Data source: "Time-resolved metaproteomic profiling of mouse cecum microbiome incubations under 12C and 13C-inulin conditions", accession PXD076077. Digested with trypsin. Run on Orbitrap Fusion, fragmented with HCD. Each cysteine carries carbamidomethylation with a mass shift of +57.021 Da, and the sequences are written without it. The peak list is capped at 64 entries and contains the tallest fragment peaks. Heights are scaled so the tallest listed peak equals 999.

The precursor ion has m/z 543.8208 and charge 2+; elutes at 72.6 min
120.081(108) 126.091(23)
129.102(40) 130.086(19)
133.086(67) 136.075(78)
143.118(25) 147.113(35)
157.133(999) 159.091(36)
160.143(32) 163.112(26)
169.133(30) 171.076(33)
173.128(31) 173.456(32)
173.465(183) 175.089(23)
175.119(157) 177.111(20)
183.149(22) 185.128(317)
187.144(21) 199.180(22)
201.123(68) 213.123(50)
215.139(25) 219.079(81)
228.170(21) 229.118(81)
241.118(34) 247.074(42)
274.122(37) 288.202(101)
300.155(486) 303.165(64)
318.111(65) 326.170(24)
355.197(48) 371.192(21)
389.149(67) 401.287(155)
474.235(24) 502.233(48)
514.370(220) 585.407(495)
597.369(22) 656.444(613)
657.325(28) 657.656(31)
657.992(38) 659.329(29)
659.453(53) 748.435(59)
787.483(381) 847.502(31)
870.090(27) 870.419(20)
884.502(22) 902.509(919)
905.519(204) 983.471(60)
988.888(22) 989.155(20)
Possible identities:
- ALDMAALLLR	high, 99%
Formula: C48H87N13O13S
Theoretical neutral mass: 1085.6267 Da
Precursor mass error: +0.3 ppm
Matched intensity: 75%
Neutral mass: 1085.627 Da
Order taken from the database: A1-L2
Peaks accounted for:
120.081(108) [?] 126.091(23) [?]
129.102(40) [?] 130.086(19) [?]
133.086(67) [?] 136.075(78) [?]
143.118(25) [?] 147.113(35) [?]
157.133(999) [a2] 159.091(36) [?]
160.143(32) [?] 163.112(26) [?]
169.133(30) [?] 171.076(33) [?]
173.128(31) [?] 173.456(32) [?]
173.465(183) [?] 175.089(23) [?]
175.119(157) [y1] 177.111(20) [?]
183.149(22) [?] 185.128(317) [b2]
187.144(21) [?] 199.180(22) [?]
201.123(68) [internal-LD-CO] 213.123(50) [?]
215.139(25) [?] 219.079(81) [internal-DM-CO]
228.170(21) [?] 229.118(81) [internal-LD]
241.118(34) [?] 247.074(42) [internal-DM]
274.122(37) [internal-MAA] 288.202(101) [y2]
300.155(486) [b3] 303.165(64) [?]
318.111(65) [internal-DMA] 326.170(24) [?]
355.197(48) [?] 371.192(21) [?]
389.149(67) [internal-DMAA] 401.287(155) [y3]
474.235(24) [a5] 502.233(48) [b5]
514.370(220) [y4] 585.407(495) [y5]
597.369(22) [?] 656.444(613) [y6]
657.325(28) [?] 657.656(31) [?]
657.992(38) [?] 659.329(29) [?]
659.453(53) [?] 748.435(59) [?]
787.483(381) [y7] 847.502(31) [?]
870.090(27) [?] 870.419(20) [?]
884.502(22) [y8-H2O] 902.509(919) [y8]
905.519(204) [?] 983.471(60) [?]
988.888(22) [?] 989.155(20) [?]